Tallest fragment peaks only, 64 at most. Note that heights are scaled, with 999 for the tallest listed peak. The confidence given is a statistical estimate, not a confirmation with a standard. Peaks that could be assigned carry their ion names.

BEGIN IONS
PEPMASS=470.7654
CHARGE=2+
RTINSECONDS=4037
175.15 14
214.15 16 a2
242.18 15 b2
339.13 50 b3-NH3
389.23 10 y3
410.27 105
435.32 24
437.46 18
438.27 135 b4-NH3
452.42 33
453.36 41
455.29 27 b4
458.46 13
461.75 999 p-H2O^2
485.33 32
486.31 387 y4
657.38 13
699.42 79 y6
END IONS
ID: QINVPGFR(+10)
Confidence in the match: favoured
Lower-ranked matches: none in contention
Neutral mass: 939.516 Da

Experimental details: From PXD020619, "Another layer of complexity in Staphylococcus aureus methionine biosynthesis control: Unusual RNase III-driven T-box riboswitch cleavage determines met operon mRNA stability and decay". The specimen is from Staphylococcus aureus subsp. aureus str. Newman. Cleavage enzyme: trypsin. Which fragmentation method? CID. Fragment masses are of low resolution, good to about 0.5 m/z.